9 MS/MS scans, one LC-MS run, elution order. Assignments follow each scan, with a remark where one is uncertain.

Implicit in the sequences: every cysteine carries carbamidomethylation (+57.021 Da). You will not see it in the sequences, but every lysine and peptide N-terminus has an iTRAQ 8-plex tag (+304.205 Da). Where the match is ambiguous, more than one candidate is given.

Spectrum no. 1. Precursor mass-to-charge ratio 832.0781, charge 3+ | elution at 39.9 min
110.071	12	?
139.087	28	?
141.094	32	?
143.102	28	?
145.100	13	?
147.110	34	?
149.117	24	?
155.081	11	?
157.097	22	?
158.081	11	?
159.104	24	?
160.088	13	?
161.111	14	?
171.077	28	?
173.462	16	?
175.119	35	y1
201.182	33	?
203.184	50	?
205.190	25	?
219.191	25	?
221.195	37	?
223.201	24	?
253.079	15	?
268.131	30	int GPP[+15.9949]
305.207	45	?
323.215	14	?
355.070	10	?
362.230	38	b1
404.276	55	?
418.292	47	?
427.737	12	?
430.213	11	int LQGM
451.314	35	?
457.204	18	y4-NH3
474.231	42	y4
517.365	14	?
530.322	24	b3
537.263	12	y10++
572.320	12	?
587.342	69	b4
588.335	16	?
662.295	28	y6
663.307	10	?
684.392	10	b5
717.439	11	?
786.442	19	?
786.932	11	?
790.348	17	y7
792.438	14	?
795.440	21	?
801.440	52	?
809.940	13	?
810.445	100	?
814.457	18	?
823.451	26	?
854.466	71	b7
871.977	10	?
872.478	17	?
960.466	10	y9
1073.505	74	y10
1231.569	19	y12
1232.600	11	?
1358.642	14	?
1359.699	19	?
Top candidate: GPAGPP[+15.9949]GPP[+15.9949]GAAGTP[+15.9949]GLQGMP[+15.9949]GER
Conf.: favoured

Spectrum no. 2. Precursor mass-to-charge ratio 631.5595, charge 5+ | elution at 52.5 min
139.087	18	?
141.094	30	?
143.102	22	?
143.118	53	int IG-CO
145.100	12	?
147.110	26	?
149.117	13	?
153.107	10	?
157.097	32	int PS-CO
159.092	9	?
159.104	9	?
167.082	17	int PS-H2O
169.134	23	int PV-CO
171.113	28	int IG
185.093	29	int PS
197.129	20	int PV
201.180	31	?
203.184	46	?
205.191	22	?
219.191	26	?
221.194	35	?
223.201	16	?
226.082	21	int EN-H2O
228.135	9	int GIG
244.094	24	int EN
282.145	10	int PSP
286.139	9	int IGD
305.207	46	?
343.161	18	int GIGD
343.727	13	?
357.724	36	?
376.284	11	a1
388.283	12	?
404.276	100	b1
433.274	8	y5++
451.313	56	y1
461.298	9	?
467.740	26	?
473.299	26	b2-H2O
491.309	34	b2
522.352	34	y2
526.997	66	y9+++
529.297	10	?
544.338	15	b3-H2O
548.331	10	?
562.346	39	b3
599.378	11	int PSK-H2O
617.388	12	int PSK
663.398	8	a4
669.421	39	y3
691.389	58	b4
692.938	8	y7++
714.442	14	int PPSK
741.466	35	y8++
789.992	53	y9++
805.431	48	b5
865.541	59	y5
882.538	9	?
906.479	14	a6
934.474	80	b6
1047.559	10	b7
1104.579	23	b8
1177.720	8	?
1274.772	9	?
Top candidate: VSAENEIGIGDPSPPSKPVFAK at M+2
Conf.: secure

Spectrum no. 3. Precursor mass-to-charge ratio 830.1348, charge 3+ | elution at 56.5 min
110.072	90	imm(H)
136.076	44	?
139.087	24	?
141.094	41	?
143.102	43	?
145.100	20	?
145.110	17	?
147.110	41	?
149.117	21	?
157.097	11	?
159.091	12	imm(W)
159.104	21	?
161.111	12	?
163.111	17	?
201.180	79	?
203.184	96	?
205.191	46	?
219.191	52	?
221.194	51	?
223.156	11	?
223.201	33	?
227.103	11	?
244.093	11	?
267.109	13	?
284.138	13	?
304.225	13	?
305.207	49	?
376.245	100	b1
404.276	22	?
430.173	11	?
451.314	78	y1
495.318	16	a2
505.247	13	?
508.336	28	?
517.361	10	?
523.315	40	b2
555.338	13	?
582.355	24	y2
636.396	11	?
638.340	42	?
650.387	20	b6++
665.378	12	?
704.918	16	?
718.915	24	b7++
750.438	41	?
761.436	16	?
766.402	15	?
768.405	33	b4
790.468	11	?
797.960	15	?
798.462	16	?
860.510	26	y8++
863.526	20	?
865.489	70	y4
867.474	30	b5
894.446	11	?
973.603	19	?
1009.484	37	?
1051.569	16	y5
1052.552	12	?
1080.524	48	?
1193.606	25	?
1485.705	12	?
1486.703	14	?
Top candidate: AFMNVKHWPWMK at M+1
Conf.: secure

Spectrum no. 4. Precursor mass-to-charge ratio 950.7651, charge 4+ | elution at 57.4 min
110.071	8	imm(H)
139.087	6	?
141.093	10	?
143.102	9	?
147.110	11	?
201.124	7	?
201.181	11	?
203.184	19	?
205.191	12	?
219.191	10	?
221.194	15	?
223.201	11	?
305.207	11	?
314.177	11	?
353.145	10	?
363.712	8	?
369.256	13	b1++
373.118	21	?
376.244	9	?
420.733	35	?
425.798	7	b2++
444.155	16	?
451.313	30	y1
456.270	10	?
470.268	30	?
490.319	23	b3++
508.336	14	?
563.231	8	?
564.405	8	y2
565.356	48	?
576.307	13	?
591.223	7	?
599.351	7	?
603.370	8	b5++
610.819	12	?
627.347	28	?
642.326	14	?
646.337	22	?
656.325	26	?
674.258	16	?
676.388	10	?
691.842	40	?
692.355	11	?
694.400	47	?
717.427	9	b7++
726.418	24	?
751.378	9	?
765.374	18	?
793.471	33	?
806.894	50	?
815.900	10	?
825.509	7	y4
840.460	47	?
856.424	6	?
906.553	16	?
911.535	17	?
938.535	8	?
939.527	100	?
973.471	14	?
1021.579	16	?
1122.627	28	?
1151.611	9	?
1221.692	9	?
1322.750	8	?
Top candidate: KIEPELDGSSPVTSHDSSTN[+0.9840]GLINFIK at M+1
Conf.: favoured
Competing matches: KIEPELDGSSPVTSHDSSTNGLINFIK at M+2 - outside chance
A deamidated peptide is hard to tell from a heavier isotope of the unmodified one.

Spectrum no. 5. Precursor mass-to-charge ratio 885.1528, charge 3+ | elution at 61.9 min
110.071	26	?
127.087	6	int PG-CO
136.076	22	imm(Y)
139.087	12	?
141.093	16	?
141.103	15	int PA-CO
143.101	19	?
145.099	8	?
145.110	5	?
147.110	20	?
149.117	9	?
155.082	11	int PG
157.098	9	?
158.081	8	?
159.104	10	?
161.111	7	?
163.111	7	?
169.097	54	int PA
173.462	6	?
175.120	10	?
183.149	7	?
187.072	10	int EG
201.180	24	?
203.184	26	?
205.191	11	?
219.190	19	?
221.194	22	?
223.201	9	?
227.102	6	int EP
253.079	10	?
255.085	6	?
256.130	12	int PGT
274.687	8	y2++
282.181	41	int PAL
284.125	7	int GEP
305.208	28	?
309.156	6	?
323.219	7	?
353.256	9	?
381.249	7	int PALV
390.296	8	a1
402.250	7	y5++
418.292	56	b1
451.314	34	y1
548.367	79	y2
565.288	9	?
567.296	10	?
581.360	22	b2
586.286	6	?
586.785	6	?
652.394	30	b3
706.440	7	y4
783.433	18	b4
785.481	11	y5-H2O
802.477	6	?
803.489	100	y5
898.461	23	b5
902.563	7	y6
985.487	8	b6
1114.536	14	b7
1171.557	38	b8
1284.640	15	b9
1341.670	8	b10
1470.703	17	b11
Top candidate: IYAMN[+0.9840]SEGIGEPALVPGTPK
Conf.: secure

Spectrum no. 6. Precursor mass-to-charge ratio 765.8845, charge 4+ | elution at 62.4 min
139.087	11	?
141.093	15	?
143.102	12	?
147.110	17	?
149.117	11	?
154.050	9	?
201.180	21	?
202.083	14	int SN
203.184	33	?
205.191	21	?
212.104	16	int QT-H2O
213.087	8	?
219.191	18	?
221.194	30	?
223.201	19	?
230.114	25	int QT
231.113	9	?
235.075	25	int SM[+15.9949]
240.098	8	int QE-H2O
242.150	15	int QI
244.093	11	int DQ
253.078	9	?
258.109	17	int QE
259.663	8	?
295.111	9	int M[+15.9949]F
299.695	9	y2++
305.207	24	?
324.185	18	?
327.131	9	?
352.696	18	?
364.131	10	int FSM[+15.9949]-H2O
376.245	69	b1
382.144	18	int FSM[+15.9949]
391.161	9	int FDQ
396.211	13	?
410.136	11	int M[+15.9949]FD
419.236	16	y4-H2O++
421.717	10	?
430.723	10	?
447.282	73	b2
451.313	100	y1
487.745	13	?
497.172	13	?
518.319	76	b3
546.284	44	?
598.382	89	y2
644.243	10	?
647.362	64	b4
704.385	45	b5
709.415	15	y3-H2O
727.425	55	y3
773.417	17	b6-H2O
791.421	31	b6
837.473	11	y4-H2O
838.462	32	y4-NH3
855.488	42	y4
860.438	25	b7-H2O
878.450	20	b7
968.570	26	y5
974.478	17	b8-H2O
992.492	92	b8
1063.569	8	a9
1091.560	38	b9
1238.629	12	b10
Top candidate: AAAEGSSNVFSM[+15.9949]FDQTQIQEFK at M+1
Conf.: probable

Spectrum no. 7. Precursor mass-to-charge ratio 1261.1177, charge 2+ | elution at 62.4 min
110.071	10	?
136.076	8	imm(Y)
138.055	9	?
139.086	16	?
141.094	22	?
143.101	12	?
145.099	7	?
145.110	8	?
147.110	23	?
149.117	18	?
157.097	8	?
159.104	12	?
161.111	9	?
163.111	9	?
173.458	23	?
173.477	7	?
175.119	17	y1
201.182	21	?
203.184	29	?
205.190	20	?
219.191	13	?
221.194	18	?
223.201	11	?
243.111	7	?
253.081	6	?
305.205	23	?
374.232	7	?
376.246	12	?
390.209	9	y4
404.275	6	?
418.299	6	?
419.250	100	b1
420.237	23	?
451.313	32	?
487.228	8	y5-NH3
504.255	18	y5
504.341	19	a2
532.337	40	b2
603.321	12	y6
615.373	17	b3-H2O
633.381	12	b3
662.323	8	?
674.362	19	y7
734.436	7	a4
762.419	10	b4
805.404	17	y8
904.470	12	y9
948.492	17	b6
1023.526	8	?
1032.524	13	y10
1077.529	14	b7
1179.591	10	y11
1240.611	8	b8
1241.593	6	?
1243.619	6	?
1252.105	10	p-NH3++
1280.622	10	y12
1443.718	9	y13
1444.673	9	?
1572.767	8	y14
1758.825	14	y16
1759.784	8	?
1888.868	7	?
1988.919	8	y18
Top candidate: NLTEGEEYTFQVMAVNSAGR at M+1
Conf.: secure

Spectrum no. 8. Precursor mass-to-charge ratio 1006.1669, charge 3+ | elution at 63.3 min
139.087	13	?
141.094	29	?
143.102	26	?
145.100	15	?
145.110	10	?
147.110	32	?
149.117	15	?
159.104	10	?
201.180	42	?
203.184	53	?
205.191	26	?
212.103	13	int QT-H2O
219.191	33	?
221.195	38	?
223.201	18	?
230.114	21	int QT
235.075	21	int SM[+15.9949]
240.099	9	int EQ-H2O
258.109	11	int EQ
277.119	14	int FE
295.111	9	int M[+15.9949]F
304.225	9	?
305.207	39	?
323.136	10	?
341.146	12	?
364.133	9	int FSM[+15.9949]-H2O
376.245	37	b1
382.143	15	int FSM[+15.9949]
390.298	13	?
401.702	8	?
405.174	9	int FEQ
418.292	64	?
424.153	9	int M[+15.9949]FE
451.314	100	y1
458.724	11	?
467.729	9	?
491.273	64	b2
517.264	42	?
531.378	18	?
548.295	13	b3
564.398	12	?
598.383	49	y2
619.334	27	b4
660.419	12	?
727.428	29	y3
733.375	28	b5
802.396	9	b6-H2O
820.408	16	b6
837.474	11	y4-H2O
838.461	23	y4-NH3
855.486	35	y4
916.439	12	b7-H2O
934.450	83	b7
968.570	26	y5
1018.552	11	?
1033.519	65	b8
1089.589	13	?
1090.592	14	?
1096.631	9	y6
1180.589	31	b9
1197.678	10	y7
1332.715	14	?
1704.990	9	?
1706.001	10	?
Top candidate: ADGANSNVFSM[+15.9949]FEQTQIQEFK at M+1
Conf.: secure

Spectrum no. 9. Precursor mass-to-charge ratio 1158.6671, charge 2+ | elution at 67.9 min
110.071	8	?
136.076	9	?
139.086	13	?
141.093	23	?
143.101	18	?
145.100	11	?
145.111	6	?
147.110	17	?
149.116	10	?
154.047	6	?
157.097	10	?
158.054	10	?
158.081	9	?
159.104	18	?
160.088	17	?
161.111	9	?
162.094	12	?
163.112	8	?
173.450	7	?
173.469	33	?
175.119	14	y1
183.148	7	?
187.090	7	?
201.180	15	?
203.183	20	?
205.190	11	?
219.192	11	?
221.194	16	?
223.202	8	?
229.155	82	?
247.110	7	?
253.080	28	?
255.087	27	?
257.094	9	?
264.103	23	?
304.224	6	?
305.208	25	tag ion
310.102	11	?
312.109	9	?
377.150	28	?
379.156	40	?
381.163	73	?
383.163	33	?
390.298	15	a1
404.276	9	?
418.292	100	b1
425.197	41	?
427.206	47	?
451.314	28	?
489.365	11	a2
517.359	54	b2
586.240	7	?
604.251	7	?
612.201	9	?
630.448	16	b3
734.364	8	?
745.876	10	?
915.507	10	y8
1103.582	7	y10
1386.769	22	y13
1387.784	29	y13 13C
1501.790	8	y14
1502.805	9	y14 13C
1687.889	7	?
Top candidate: LVIGQN[+0.9840]GILSTPAVSCIIR
Conf.: favoured
Competing matches: LVIGQNGILSTPAVSCIIR at M+1 - outside chance
A deamidated peptide is hard to tell from a heavier isotope of the unmodified one.

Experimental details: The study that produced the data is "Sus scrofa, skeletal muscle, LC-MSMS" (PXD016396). The sample comes from Sus scrofa domesticus. Weaned piglets were fed a control diet (1.31% lysine), a lysine-deficient diet (0.83%), or a lysine-deficient diet followed by rescue with the control level, to test whether satellite cells and the mTORC1 pathway mediate lysine-driven muscle growth. Longissimus dorsi muscle from day 28 was analysed by 8-plex iTRAQ proteomics, with the three diet groups multiplexed in each run. Recorded for this sample: run type: fraction series; strain: Duroc x Landrace x Large White crossbred; material: longissimus dorsi skeletal muscle; multiplexed diets: control (1.31% lysine), lysine deficiency (0.83% lysine), lysine rescue, pooled reference; fraction: 14. Proteins were cut into peptides with trypsin. The fragmentation method was HCD, and the measurements were made on Orbitrap Fusion.